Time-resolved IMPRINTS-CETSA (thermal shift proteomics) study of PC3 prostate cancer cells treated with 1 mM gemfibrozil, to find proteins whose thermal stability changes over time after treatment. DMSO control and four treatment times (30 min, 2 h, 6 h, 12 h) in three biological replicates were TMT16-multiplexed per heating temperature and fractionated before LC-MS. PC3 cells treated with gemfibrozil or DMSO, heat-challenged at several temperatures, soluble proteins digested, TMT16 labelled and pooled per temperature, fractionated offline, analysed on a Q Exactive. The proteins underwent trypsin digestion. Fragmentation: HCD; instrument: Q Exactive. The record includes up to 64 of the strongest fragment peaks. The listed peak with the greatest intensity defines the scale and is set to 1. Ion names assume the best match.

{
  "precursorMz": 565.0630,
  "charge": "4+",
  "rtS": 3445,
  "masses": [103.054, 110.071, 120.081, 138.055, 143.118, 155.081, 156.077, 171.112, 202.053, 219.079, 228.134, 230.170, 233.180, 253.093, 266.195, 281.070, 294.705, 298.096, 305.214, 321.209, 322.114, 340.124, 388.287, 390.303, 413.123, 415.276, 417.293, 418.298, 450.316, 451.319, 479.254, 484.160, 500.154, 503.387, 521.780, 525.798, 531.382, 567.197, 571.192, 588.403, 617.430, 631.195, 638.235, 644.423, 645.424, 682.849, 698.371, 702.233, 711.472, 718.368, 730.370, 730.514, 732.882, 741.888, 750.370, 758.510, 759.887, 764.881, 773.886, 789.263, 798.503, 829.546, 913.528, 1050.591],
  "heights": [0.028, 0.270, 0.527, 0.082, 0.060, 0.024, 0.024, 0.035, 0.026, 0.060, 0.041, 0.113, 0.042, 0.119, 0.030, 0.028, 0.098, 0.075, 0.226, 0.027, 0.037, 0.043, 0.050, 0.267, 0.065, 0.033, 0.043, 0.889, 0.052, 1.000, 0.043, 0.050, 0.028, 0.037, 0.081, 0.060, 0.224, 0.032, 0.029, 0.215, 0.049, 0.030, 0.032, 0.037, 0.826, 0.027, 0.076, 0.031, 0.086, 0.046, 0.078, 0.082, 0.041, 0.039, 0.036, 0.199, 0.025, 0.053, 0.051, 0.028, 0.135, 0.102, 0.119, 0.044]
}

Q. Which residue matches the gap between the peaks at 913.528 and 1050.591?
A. Gap 137.063: histidine (H), residue mass 137.059.

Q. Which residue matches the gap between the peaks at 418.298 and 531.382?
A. The gap equals 113.084 and corresponds to leucine or isoleucine (L/I), which has a residue mass of 113.084.

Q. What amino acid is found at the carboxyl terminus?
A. Lysine [K].

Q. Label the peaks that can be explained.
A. y1 451.319; b1 418.298; b4 645.424; Imm-F 120.081; Imm-H 110.071; a1 390.303; intact tag 305.214; b2 531.382; b3 588.403; b5 758.510; y4 798.503; y5 913.528; int(HD) 253.093; b6 829.546; y3 711.472; a5 730.514; b11 2+ 730.370; int(C[Carbamidomethyl]H) 298.096; int(C[Carbamidomethyl]HD) 413.123; y6 2+ 525.798; int(AM[Oxidation]) 219.079; int(IG-CO) 143.118; b12-H2O 2+ 764.881; b12 2+ 773.886; int(AC[Carbamidomethyl]HD) 484.160; a4 617.430; y10-CH4SO 2+ 718.368; y6 1050.591; int(HDS) 340.124; int(IGG) 228.134; a2 503.387; int(HDS-H2O) 322.114; y10 2+ 750.370; int(IG) 171.112; int(C[Carbamidomethyl]HDS) 500.154

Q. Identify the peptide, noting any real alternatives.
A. [TMTpro]-LIGGLAM[Oxidation]AC[Carbamidomethyl]HDSFLK[TMTpro] (very high)

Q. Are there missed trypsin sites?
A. Missed sites: 0.

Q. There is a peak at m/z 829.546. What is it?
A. The ion at m/z 829.546 is b6, corresponding to the first 6 residues (LIGGLA), charge 1+.

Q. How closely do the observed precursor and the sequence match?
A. m/z calculated: 565.0637. Resulting error: -1.2 ppm.

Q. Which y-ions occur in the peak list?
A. y1, y3, y4, y5, y6 and y10.